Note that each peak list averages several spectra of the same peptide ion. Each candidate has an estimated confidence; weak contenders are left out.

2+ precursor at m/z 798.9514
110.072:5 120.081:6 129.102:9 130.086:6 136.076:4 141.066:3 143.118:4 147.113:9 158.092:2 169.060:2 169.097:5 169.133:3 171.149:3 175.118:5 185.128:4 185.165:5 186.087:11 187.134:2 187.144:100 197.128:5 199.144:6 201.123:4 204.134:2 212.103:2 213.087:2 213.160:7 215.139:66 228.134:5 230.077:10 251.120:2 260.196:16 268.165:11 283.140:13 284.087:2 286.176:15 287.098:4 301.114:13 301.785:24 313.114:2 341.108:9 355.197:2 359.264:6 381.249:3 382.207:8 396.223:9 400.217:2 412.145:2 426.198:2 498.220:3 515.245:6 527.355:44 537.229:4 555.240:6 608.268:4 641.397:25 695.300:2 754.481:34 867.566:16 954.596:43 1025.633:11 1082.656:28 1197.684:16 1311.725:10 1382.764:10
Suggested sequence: TLANDGASIINPAVLK
Confidence in the match: 99%
Elemental formula: C70H121N19O23
Matched intensity: 85%
Protein match: Probable D,D-dipeptide-binding periplasmic protein DdpA (ddpA, P76128)
Residues the ladder does not order: T1-L2, P12-A13
Assignments: {"y1-H2O": 129.102, "y1-NH3": 130.086, "y1": 147.113, "internal AN-CO": 158.092, "internal PA": 169.097, "internal LA": 185.128, "internal VL-CO": 185.165, "internal AN": 186.087, "a2": 187.144, "b2-H2O": 197.128, "internal SI": 201.123, "internal NP": 212.103, "internal VL": 213.160, "b2": 215.139, "internal IN": 228.134, "internal ND": 230.077, "y2": 260.196, "b3-H2O": 268.165, "internal NPA": 283.140, "b3": 286.176, "internal NDG": 287.098, "internal AND": 301.114, "y3": 359.264, "internal PAVL": 381.249, "b4-H2O": 382.207, "internal INPA": 396.223, "b4": 400.217, "b5-NH3": 498.220, "b5": 515.245, "y5": 527.355, "b6-NH3": 555.240, "y6": 641.397, "y7": 754.481, "y8": 867.566, "y9": 954.596, "y10": 1025.633, "y11": 1082.656, "y12": 1197.684, "y13": 1311.725, "y14": 1382.764}

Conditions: Biological source: Escherichia coli. Fragmented by HCD.